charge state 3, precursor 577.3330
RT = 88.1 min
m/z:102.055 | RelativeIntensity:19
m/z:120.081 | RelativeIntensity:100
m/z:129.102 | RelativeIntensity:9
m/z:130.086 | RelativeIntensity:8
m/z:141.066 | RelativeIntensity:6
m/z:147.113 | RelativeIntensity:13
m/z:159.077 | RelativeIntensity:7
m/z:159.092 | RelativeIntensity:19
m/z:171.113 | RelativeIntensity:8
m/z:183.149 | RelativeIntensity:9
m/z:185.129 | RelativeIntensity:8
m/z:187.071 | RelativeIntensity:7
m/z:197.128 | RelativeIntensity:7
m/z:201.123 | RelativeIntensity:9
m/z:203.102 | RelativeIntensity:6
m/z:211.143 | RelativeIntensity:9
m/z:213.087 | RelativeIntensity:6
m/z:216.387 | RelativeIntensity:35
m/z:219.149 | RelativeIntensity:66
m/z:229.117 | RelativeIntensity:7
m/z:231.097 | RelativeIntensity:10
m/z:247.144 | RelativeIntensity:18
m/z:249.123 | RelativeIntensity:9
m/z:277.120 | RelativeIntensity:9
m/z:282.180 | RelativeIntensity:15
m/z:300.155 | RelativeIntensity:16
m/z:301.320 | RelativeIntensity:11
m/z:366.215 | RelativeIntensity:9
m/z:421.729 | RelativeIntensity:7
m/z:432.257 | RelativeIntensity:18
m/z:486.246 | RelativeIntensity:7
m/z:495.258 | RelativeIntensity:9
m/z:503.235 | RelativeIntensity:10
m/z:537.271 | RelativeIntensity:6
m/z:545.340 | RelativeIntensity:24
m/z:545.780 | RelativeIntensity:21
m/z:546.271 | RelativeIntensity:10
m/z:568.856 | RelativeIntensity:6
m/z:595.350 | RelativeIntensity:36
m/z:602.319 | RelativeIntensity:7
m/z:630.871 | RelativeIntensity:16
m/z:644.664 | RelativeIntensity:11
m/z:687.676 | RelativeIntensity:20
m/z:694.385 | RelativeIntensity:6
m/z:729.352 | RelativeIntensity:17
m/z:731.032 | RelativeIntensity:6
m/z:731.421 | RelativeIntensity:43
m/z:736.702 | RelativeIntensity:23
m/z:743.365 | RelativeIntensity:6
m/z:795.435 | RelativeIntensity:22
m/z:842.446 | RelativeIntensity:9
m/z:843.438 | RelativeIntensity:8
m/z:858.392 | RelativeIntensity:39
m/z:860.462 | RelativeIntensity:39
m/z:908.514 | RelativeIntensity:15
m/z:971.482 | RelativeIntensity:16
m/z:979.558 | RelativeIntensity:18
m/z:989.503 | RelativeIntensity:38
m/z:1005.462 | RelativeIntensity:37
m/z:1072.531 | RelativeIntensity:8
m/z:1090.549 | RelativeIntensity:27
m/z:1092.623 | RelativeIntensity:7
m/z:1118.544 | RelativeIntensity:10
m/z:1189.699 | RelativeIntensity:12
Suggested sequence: ADLAVAPLAITYVREK (99%)
Modifications: none; Chemical formula: C79H132N20O23; Theoretical neutral mass: 1728.9774 Da; Error: -0.1 ppm; Matched intensity: 21%; Backbone bonds with an ion: 11 of 15; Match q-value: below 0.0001; From protein: Glutamate receptor ionotropic, kainate 2 (Grik2, P39087); Protein positions: 510-525; Taxon: Mus musculus; Precursor neutral mass: 1728.977 Da; Stretches of unproven order: A1-D2, A4-V5, Y12-V13, R14-E15
Matched peaks:
m/z:102.055 | RelativeIntensity:19 | annotation:Imm-E
m/z:120.081 | RelativeIntensity:100 | annotation:?
m/z:129.102 | RelativeIntensity:9 | annotation:y1-H2O
m/z:130.086 | RelativeIntensity:8 | annotation:y1-NH3
m/z:141.066 | RelativeIntensity:6 | annotation:?
m/z:147.113 | RelativeIntensity:13 | annotation:y1
m/z:159.077 | RelativeIntensity:7 | annotation:a2
m/z:159.092 | RelativeIntensity:19 | annotation:?
m/z:171.113 | RelativeIntensity:8 | annotation:?
m/z:183.149 | RelativeIntensity:9 | annotation:?
m/z:185.129 | RelativeIntensity:8 | annotation:?
m/z:187.071 | RelativeIntensity:7 | annotation:b2
m/z:197.128 | RelativeIntensity:7 | annotation:?
m/z:201.123 | RelativeIntensity:9 | annotation:?
m/z:203.102 | RelativeIntensity:6 | annotation:?
m/z:211.143 | RelativeIntensity:9 | annotation:?
m/z:213.087 | RelativeIntensity:6 | annotation:?
m/z:216.387 | RelativeIntensity:35 | annotation:?
m/z:219.149 | RelativeIntensity:66 | annotation:?
m/z:229.117 | RelativeIntensity:7 | annotation:?
m/z:231.097 | RelativeIntensity:10 | annotation:?
m/z:247.144 | RelativeIntensity:18 | annotation:?
m/z:249.123 | RelativeIntensity:9 | annotation:?
m/z:277.120 | RelativeIntensity:9 | annotation:?
m/z:282.180 | RelativeIntensity:15 | annotation:?
m/z:300.155 | RelativeIntensity:16 | annotation:b3
m/z:301.320 | RelativeIntensity:11 | annotation:?
m/z:366.215 | RelativeIntensity:9 | annotation:?
m/z:421.729 | RelativeIntensity:7 | annotation:?
m/z:432.257 | RelativeIntensity:18 | annotation:y3
m/z:486.246 | RelativeIntensity:7 | annotation:?
m/z:495.258 | RelativeIntensity:9 | annotation:?
m/z:503.235 | RelativeIntensity:10 | annotation:?
m/z:537.271 | RelativeIntensity:6 | annotation:?
m/z:545.340 | RelativeIntensity:24 | annotation:?
m/z:545.780 | RelativeIntensity:21 | annotation:?
m/z:546.271 | RelativeIntensity:10 | annotation:?
m/z:568.856 | RelativeIntensity:6 | annotation:?
m/z:595.350 | RelativeIntensity:36 | annotation:y10++
m/z:602.319 | RelativeIntensity:7 | annotation:?
m/z:630.871 | RelativeIntensity:16 | annotation:y11++
m/z:644.664 | RelativeIntensity:11 | annotation:?
m/z:687.676 | RelativeIntensity:20 | annotation:?
m/z:694.385 | RelativeIntensity:6 | annotation:y5
m/z:729.352 | RelativeIntensity:17 | annotation:?
m/z:731.032 | RelativeIntensity:6 | annotation:?
m/z:731.421 | RelativeIntensity:43 | annotation:?
m/z:736.702 | RelativeIntensity:23 | annotation:?
m/z:743.365 | RelativeIntensity:6 | annotation:?
m/z:795.435 | RelativeIntensity:22 | annotation:y6
m/z:842.446 | RelativeIntensity:9 | annotation:?
m/z:843.438 | RelativeIntensity:8 | annotation:?
m/z:858.392 | RelativeIntensity:39 | annotation:?
m/z:860.462 | RelativeIntensity:39 | annotation:?
m/z:908.514 | RelativeIntensity:15 | annotation:y7
m/z:971.482 | RelativeIntensity:16 | annotation:?
m/z:979.558 | RelativeIntensity:18 | annotation:y8
m/z:989.503 | RelativeIntensity:38 | annotation:?
m/z:1005.462 | RelativeIntensity:37 | annotation:?
m/z:1072.531 | RelativeIntensity:8 | annotation:?
m/z:1090.549 | RelativeIntensity:27 | annotation:?
m/z:1092.623 | RelativeIntensity:7 | annotation:y9
m/z:1118.544 | RelativeIntensity:10 | annotation:?
m/z:1189.699 | RelativeIntensity:12 | annotation:y10
Probable co-eluting peptide: VFEIRNTEDLTEEWLREK (4+, m/z 577.55): b2 at 247.14, y4 at 545.34, y5 at 731.42, b7 at 860.46, b8 at 989.50, y8 at 1090.55

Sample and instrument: The specimen is from Mus musculus. Conditions of this sample: strain: C57BL/10J; extract: SDS lysate, MED FASP LysC and trypsin digest. The digesting enzyme was trypsin. Which instrument and fragmentation? Q Exactive HF and HCD.